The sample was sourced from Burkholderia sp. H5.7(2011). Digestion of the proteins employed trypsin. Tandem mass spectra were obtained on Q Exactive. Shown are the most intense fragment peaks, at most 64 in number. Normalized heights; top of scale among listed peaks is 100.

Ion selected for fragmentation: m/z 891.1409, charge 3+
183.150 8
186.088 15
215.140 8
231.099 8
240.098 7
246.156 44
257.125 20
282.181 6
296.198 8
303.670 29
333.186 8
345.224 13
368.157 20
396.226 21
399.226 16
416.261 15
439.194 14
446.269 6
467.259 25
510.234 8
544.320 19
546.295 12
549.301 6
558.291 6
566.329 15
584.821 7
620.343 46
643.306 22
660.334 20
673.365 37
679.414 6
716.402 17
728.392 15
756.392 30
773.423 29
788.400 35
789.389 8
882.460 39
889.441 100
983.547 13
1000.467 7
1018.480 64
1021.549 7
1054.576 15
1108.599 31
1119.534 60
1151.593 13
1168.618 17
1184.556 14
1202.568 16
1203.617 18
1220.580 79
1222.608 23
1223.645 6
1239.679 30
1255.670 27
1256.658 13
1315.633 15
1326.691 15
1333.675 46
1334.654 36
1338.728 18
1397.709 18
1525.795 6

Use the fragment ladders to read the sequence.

The precursor sits at m/z 891.1409 with charge 3+, so the neutral mass is 2670.401 Da.

y-ion series, C-terminus onward, starting at 19.018 (water plus a proton):
y2 246.156: +227.138 = a mass that would fit A + R, or L/I + N, or Q + V
y3 345.224: +99.068 = V
y4 416.261: +71.037 = A
y5 544.320: +128.059 = Q
y6 673.365: +129.045 = E
y7 788.400: +115.035 = D
y8 889.441: +101.041 = T
y9 1018.480: +129.039 = E
y10 1119.534: +101.054 = T
y11 1220.580: +101.046 = T
y12 1333.675: +113.095 = L/I
Last y ion to MH+: 1337.73 = a stretch of undetermined residues

b series, N-terminal residue first, counted from a proton (1.007):
b ion 399.226: +398.219 = a stretch of undetermined residues
b ion 546.295: +147.069 = F
b ion 660.334: +114.039 = N
b ion 773.423: +113.089 = L/I
b ion 983.547: +210.124 = a mass that would fit L/I + P
b ion 1054.576: +71.029 = A
b ion 1168.618: +114.042 = N
b ion 1338.728: +170.110 = a mass that would fit A + V, or G + L/I

Result: {398.219}FNL{210.124}AN{170.110}LTTETDEQAV{227.138}, incomplete where a mass is shown. Any L could be I.

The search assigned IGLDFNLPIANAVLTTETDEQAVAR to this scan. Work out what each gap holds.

- IGLD: calculated 398.217, observed 398.219
- PI: calculated 210.137, observed 210.124
- AV: calculated 170.106, observed 170.110
- AR: calculated 227.138, observed 227.138
The peptide's calculated mass is 2670.386 Da.

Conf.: 99%
Peak labels: int AN 186.09, int LT 215.14, int TE 231.10, y2 246.16, int ANA 257.13, int PIA 282.18, y3 345.22, int PIAN 396.23, b4 399.23, y4 416.26, int PIANA 467.26, y5 544.32, b5 546.30, int PIANAV 566.33, b6-NH3 643.31, b6 660.33, y6 673.37, b7-NH3 756.39, b7 773.42, y7 788.40, y8 889.44, b9 983.55, y9-H2O 1000.47, y9 1018.48, b10 1054.58, y10 1119.53, b11-NH3 1151.59, b11 1168.62, y11-H2O 1202.57, y11 1220.58, b12 1239.68, y12-H2O 1315.63, y12 1333.68, b13 1338.73